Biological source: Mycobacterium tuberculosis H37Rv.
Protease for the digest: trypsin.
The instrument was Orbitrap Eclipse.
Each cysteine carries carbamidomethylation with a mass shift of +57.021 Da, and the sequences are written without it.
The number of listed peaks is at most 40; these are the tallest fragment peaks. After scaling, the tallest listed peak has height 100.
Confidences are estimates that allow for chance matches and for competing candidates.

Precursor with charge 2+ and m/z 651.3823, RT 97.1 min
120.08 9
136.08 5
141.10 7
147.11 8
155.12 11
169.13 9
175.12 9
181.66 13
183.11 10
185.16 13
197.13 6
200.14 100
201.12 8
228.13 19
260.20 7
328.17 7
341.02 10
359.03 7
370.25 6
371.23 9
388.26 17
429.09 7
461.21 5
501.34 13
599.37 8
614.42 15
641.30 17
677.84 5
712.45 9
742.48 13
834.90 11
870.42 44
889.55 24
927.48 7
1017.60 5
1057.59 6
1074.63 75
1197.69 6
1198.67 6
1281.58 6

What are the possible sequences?
1. NIGQFQLIQLK (99%)

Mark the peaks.
y1+ (147.11); y2+ (260.20); y3+ (388.26); y4+ (501.34); y5+ (614.42); y6+ (742.48); y7+ (889.55); y8+ (1017.60); y9+ (1074.63); b2+ (228.13); y3-H2O+ (370.25); y3-NH3+ (371.23); y9-NH3+ (1057.59); a2+ (200.14); int. GQFQ (461.21); immonium F (120.08)

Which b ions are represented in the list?
b2.